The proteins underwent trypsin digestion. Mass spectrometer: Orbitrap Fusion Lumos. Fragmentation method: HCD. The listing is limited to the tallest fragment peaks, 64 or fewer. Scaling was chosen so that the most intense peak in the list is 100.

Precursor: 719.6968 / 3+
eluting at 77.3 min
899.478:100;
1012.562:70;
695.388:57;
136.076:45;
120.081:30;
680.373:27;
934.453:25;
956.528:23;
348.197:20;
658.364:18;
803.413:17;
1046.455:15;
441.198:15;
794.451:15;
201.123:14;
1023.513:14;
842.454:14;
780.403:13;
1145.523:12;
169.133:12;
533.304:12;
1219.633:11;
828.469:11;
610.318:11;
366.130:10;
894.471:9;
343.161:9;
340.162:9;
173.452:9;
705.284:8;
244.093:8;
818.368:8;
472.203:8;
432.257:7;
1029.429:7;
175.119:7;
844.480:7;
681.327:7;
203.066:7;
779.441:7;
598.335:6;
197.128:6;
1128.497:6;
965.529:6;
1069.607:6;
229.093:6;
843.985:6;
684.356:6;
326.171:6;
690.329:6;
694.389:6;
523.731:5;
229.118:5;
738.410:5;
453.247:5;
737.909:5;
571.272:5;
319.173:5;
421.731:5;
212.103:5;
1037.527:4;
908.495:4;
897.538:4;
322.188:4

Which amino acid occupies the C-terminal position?
R = arginine.

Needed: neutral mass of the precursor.
2156.069 Da, from (m/z − 1.00728) × 3.

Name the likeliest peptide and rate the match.
SDYPNQINNVIGFPYIFR
Probability correct: 90%
Not ruled out: SDYPNQINNVLGFPYIFR (10%)
I/L variants: identical fragment masses.

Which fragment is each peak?
- F immonium, 120.081
- Y immonium, 136.076
- y1, 175.119
- b2, 203.066
- int PN, 212.103
- int NN, 229.093
- y2, 322.188
- int PNQ, 340.162
- y5 2+, 348.197
- b3, 366.130
- y6 2+, 421.731
- int PNQI, 453.247
- y4, 598.335
- int PNQINN, 681.327
- y5, 695.388
- b6, 705.284
- b7, 818.368
- y6, 842.454
- y7, 899.478
- y8, 1012.562
- b9-NH3, 1029.429
- b9, 1046.455
- b10-NH3, 1128.497
- b10, 1145.523